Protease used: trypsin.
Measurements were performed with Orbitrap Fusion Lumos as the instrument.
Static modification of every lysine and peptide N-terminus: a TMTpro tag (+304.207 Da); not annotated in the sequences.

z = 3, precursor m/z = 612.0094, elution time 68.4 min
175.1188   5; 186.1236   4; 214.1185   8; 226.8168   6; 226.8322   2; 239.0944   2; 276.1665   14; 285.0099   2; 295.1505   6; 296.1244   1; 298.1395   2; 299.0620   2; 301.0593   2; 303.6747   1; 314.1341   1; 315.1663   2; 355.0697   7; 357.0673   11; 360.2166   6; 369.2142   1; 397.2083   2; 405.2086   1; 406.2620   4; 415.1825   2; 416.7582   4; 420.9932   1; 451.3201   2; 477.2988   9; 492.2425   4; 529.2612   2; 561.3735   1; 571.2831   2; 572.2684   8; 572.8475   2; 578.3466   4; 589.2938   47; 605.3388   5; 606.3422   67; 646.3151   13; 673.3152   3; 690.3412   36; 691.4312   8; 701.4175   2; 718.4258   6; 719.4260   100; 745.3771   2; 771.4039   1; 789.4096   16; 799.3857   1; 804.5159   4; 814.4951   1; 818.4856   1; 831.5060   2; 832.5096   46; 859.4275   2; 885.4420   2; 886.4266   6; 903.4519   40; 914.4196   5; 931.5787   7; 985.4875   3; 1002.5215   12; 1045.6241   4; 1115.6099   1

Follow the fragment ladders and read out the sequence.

The precursor's neutral mass is 1833.006 Da, given m/z 612.0094 and charge 3+.

Start at 19.018 (water plus a proton) and follow the y series from the C-terminus:
y1 175.1188: +156.1010 = R
y2 276.1665: +101.0477 = T
y3 405.2086: +129.0421 = E
y4 492.2425: +87.0339 = S
y5 589.2938: +97.0513 = P
y6 690.3412: +101.0474 = T
y7 789.4096: +99.0684 = V
y8 903.4519: +114.0423 = N
y9 1002.5215: +99.0696 = V
y10 1115.6099: +113.0884 = L/I
Last y -> MH+ (whole peptide): 718.40 = unidentified residues

b ions in order from the N-terminus, measured from a proton (1.007):
b1 406.2620: +405.2547 = T with the terminal +304.21
b2 477.2988: +71.0368 = A
b3 606.3422: +129.0434 = E
b4 719.4260: +113.0838 = L/I
b5 832.5096: +113.0836 = L/I
b6 931.5787: +99.0691 = V
b7 1045.6241: +114.0454 = N

The matched sequence, TAELLVNVTPSETR, has a theoretical mass of 1833.017 Da. Caveat: nothing in these steps tells L from I.

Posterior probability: 0.90
Peak labels:
mz,ion
175.1188,y1
276.1665,y2
405.2086,y3
492.2425,y4
589.2938,y5
295.1505,y5++
690.3412,y6
789.4096,y7
903.4519,y8
1002.5215,y9
1115.6099,y10
406.2620,b1
477.2988,b2
606.3422,b3
719.4260,b4
832.5096,b5
931.5787,b6
1045.6241,b7
571.2831,y5-H2O
572.2684,y5-NH3
673.3152,y6-NH3
771.4039,y7-H2O
885.4420,y8-H2O
886.4266,y8-NH3
985.4875,y9-NH3
701.4175,b4-H2O
814.4951,b5-H2O
578.3466,a3
691.4312,a4
804.5159,a5
186.1236,int(VN-CO)
214.1185,int(VN)
296.1244,int(PSE-H2O)
314.1341,int(PSE)
315.1663,int(NVT)
415.1825,int(TPSE)